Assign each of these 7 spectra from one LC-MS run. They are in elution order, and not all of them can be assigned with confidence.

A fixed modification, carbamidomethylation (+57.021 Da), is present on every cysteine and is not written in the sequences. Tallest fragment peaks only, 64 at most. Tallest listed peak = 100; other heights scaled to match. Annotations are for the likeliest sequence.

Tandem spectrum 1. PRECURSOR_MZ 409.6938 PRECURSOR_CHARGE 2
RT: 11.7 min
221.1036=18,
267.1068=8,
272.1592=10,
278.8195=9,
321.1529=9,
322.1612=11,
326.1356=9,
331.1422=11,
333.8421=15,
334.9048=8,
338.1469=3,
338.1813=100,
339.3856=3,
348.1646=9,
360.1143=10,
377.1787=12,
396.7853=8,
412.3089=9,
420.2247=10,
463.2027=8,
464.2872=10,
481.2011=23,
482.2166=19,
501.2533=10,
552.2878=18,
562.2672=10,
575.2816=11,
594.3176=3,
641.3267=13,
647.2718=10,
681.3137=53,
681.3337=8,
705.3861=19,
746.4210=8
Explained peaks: no assignments
Suggested sequence: no confident match

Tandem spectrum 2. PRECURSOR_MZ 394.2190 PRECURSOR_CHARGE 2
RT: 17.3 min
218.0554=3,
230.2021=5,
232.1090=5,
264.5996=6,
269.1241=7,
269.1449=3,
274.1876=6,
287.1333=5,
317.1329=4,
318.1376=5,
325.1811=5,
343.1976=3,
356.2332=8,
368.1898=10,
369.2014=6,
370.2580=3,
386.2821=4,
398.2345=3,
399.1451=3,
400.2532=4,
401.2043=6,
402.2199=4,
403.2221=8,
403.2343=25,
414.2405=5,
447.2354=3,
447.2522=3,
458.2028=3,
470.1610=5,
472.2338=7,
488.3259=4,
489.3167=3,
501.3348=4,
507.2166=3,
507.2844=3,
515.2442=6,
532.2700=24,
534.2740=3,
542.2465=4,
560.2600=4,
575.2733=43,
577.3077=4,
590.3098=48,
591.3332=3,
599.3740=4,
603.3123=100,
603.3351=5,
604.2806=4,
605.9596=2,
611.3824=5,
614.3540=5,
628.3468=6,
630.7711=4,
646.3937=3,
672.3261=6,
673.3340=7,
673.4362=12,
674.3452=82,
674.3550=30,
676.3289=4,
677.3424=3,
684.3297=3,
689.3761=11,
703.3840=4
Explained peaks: y2-NH3 at 287.1333; y3 at 403.2343; y4-NH3 at 515.2442; y4 at 532.2700; y5 at 603.3123; y6 at 674.3452
Suggested sequence: LAAEVER
Reliability: favoured

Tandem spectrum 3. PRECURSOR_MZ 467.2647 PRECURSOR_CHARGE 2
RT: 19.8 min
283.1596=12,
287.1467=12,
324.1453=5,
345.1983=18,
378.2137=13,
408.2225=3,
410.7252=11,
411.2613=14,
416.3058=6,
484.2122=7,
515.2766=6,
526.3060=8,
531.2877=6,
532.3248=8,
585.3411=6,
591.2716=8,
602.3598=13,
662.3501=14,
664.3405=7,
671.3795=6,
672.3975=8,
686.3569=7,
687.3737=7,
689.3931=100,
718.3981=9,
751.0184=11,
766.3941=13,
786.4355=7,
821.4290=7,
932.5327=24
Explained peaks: y6 2+ at 345.1983; y7 2+ at 410.7252; y3 at 416.3058; y5-NH3 at 585.3411; y5 at 602.3598; y6-H2O at 671.3795; y6 at 689.3931
Suggested sequence: LMSADKLR
Reliability: favoured

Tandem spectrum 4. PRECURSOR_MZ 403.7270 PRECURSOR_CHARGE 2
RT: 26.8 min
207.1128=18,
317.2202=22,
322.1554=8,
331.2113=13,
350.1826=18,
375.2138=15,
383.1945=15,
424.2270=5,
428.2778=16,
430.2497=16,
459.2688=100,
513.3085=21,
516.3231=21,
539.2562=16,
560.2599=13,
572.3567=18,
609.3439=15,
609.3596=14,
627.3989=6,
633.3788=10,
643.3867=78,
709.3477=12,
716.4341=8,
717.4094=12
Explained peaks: a2 at 207.1128; y4 at 459.2688; y5 at 572.3567; y6 at 643.3867
Suggested sequence: YAIGNLR
Reliability: favoured

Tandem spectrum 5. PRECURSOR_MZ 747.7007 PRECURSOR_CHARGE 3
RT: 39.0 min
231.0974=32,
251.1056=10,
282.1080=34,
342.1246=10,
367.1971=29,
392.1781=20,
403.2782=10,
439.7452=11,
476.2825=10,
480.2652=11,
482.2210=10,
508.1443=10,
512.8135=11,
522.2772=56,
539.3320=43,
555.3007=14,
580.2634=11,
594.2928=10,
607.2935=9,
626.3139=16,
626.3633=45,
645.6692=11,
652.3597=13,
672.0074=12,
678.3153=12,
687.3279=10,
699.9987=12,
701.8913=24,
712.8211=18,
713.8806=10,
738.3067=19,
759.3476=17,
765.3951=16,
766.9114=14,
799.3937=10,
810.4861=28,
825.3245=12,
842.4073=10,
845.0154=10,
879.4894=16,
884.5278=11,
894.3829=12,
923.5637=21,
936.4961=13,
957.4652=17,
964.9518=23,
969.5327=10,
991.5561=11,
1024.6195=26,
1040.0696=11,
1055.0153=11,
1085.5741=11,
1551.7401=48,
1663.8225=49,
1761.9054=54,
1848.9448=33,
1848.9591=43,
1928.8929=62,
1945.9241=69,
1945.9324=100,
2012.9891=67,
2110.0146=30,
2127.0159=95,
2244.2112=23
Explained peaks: no assignments
Suggested sequence: no peptide assigned

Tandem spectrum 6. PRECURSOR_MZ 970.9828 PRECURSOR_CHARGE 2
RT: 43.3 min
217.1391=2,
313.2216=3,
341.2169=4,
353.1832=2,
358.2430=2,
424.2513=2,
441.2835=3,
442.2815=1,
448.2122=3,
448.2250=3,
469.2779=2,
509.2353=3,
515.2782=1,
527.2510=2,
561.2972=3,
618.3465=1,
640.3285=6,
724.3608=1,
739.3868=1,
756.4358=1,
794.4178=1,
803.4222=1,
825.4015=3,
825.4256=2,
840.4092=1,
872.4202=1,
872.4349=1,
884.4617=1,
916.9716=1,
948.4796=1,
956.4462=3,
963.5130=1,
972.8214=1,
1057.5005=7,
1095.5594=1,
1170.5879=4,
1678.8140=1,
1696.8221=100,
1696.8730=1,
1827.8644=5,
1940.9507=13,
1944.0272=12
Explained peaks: no assignments
Suggested sequence: no confident match

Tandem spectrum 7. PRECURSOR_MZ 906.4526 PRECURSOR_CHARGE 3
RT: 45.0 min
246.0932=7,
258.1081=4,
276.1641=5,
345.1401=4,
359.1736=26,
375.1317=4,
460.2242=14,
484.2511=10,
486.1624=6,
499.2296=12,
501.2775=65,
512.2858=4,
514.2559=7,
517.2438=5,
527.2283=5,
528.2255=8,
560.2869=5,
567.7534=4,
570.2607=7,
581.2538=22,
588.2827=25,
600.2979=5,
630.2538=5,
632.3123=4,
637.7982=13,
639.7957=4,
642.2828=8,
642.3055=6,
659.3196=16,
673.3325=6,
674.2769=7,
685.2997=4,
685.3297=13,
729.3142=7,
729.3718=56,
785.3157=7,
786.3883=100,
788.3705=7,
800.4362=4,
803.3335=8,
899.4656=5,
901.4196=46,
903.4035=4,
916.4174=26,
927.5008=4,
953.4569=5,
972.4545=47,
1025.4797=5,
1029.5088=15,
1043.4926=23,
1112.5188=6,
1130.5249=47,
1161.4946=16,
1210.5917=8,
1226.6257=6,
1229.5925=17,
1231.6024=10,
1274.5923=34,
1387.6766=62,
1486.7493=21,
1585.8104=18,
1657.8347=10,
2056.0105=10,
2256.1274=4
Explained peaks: no assignments
Suggested sequence: none found

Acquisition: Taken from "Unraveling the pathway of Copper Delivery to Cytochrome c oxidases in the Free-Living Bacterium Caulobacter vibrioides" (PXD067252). The sample was prepared from Caulobacter vibrioides NA1000. Sample conditions: strain: NA1000; material: whole cells. The peptides result from digestion with trypsin. MS used: timsTOF Pro.